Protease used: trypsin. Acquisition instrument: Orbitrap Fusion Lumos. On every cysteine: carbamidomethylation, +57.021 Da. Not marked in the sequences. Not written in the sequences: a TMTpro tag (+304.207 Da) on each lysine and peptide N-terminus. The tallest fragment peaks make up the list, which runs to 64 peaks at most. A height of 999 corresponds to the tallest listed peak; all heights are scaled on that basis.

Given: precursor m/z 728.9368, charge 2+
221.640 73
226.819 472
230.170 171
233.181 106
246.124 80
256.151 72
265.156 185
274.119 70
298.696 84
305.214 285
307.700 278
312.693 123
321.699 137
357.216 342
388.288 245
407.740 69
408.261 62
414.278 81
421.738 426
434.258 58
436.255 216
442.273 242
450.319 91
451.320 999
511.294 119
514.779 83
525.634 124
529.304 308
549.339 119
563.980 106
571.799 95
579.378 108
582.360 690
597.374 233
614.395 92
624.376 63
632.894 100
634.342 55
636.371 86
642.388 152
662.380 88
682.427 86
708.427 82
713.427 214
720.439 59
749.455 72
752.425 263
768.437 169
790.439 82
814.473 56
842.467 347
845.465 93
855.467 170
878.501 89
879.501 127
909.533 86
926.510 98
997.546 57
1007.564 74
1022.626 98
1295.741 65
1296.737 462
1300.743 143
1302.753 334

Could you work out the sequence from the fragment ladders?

The precursor appears at m/z 728.9368 with charge 2+; its neutral mass is 1455.859 Da.

The y series is read from the C-terminus and starts from water plus a proton (19.018):
y1 451.320: +432.302 = K(+304.21)
y2 579.378: +128.058 = Q
y3 708.427: +129.049 = E
From the final y ion to the whole peptide (MH+): 748.44 = an open gap

The b ladder begins at 1.007 (a proton) and is read from the N-terminus:
b1 436.255: +435.248 = M with the terminal +304.21
b2 549.339: +113.084 = L/I
b3 636.371: +87.032 = S
b4 749.455: +113.084 = L/I
b5 878.501: +129.046 = E
Going from the last b ion to the whole peptide (MH+ minus water): 560.35 = a gap, perhaps K(+304.21) + Q

The match is MLSLEQK (calculated mass 1455.862 Da). The steps do not tell L from I, so the letters chosen there are not shown by the ladders.

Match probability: 99%
Peak identities:
cleaved tag	305.214
a_1	408.261
b_1	436.255
y_1	451.320
b_2	549.339
y_2	579.378
b_3	636.371
y_3	708.427
b_4	749.455
b_5	878.501
Probable co-eluting peptide: HSIAEWNKDQTAASWMK (4+), giving b_2 529.304, y_2 582.360, b_3 642.388, b_4 713.427, y_3 768.437, b_5 842.467, y_4 855.467, y_5 926.510, y_6 997.546